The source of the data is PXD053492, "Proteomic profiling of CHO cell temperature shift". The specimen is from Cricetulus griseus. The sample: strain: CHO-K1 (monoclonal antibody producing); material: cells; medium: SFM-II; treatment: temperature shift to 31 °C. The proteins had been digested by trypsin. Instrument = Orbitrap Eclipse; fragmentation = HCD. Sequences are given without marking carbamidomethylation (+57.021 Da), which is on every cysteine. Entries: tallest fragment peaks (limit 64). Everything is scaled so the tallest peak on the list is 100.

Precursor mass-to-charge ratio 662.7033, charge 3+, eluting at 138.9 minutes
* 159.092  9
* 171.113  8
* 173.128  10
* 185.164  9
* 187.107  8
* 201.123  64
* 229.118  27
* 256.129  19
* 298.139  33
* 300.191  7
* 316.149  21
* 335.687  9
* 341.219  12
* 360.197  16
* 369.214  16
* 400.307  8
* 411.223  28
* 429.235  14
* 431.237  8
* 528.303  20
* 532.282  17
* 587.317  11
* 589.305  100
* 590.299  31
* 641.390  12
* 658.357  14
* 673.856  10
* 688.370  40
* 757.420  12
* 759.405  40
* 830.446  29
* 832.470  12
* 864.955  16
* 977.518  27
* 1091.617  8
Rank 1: DLSLVLPSALFAAVGTAGQR 99%
Theoretical neutral mass: 1985.0946 Da | Mass error: -3.3 ppm | Share of listed intensity explained: 78% | Bond coverage: 13 of 19 | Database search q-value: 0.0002 | Observed mass: 1985.088 Da | Residues the ladder does not order: D1-L2, P7-L10, G18-R20
Annotation:
* 159.092  9 n/a
* 171.113  8 int. AV
* 173.128  10 n/a
* 185.164  9 n/a
* 187.107  8 n/a
* 201.123  64 a2
* 229.118  27 b2
* 256.129  19 int. PSA
* 298.139  33 b3-H2O
* 300.191  7 int. SLV
* 316.149  21 b3
* 335.687  9 y7-H2O^2
* 341.219  12 n/a
* 360.197  16 y3
* 369.214  16 int. LPSA
* 400.307  8 n/a
* 411.223  28 b4-H2O
* 429.235  14 b4
* 431.237  8 y4
* 528.303  20 b5
* 532.282  17 y5
* 587.317  11 int. PSALFA
* 589.305  100 y6
* 590.299  31 n/a
* 641.390  12 b6
* 658.357  14 n/a
* 673.856  10 n/a
* 688.370  40 y7
* 757.420  12 n/a
* 759.405  40 y8
* 830.446  29 y9
* 832.470  12 n/a
* 864.955  16 n/a
* 977.518  27 y10
* 1091.617  8 n/a